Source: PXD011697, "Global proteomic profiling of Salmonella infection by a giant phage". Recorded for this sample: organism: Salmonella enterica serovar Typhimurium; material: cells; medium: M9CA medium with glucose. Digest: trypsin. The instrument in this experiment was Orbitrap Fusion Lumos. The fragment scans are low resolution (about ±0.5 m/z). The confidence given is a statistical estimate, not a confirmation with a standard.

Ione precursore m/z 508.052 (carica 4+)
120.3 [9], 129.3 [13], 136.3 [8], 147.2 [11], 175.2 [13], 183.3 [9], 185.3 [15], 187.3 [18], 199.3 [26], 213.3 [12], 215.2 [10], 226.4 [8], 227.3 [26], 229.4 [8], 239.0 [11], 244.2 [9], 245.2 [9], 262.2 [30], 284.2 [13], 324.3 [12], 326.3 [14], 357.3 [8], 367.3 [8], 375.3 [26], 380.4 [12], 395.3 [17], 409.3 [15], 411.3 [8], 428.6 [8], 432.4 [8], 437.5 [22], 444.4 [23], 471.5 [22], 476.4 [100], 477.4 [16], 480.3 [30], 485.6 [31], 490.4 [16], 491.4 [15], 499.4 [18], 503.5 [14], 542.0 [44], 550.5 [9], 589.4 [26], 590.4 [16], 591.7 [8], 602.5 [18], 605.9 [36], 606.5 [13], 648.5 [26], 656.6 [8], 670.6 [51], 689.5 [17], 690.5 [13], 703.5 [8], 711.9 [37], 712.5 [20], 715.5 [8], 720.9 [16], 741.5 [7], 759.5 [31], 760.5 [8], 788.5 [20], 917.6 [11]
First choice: LVVRPGHPLLQETITLSR
Confidence: 99%
Modified residues: none | Chemical formula: C91H157N27O25 | Monoisotopic mass: 2028.1844 Da | Intensity explained: 49% | Bonds covered: 11 of 17 | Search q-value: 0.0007 | Residues whose order the peaks leave open: L1-V2, V3-H7, P8-L9
Matched peaks: 175.2 -> y1 | 185.3 -> a2 | 213.3 -> b2 | 239.0 -> y4++ | 244.2 -> y2-H2O | 262.2 -> y2 | 284.2 -> a3 | 357.3 -> y3-H2O | 375.3 -> y3 | 380.4 -> b7++ | 476.4 -> y4 | 477.4 -> y4 isotope | 485.6 -> b9++ | 542.0 -> b10++ | 589.4 -> y5 | 605.9 -> b11++ | 670.6 -> b12++ | 690.5 -> y6 | 711.9 -> b13-H2O++ | 720.9 -> b13++ | 741.5 -> b7-H2O | 759.5 -> b7 | 760.5 -> b7 isotope